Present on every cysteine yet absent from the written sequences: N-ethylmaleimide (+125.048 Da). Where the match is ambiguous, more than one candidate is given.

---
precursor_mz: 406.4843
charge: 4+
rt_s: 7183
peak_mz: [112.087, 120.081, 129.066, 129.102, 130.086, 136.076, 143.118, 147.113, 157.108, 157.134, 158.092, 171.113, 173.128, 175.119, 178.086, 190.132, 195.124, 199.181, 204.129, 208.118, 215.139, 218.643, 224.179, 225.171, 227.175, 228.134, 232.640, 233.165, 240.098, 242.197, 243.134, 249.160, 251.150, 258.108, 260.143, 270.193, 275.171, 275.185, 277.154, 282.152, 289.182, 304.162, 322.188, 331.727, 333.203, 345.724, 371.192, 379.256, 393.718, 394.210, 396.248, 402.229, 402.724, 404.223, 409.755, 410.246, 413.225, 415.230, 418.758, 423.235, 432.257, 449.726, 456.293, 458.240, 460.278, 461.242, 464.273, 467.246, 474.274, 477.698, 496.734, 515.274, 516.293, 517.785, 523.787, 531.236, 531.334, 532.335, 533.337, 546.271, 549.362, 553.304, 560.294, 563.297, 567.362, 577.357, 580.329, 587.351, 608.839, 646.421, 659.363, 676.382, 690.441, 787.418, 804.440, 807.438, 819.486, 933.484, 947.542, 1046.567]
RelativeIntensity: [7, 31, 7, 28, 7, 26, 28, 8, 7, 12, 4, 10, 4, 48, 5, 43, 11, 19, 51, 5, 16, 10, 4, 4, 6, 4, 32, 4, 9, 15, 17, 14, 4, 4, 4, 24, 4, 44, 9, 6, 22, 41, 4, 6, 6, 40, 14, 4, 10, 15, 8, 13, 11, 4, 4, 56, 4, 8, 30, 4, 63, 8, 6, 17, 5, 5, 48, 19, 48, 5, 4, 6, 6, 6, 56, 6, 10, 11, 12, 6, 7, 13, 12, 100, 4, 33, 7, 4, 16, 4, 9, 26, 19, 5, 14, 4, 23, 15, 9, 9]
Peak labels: y1 +R (175.12), y2 +E (304.16), y3 +K (432.26), y4 +M (563.30), y4++ (282.15), y5 +I (676.38), y6 +Q (804.44), y6++ (402.72), y7 +E (933.48), y7++ (467.25), y8 +L (1046.57), y8++ (523.79), y9++ +I (580.33), y10++ +G (608.84), b2 +RI (270.19), b3++ +H (204.13), b4 +G (464.27), b4++ (232.64), b5 +I (577.36), b5++ (289.18), b6 +L (690.44), b6++ (345.72), b7 +E (819.49), b7++ (410.25), b8 +Q (947.54), b8++ (474.27), y1-H2O (157.11), y1-NH3 (158.09), y3-NH3 (415.23), y3-NH3++ (208.12), y4-NH3 (546.27), y6-NH3 (787.42), y6-H2O++ (393.72), y6-NH3++ (394.21), y7-H2O++ (458.24), y8-NH3++ (515.27), b3-H2O++ (195.12), a2 (242.20), a3 (379.26), a5 (549.36), parent-NH3++++ (402.23), internal GI-CO (143.12), internal GI (171.11), internal IL-CO (199.18), internal LE-CO (215.14), internal IL (227.18), internal EQ-H2O (240.10), internal LE (243.13), internal IH (251.15), internal EQ (258.11), internal MK (260.14), internal LEQ (371.19), Imm-R-NH3 (112.09)
Rank 1: RIHGILEQIMKER - 99%
Mods: none
Calculated monoisotopic mass: 1621.9086 Da
Explained intensity: 70%
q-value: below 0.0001
Measured neutral mass: 1621.908 Da
Order taken from the database: R1-I2

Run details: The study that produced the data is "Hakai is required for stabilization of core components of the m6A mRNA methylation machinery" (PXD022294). Species sampled: Drosophila melanogaster. Recorded for this sample: strain: S2R+; material: cells; genotype: control knockdown (lacZ dsRNA). Digested with trypsin. Fragmentation by HCD; spectra measured on Q Exactive Plus.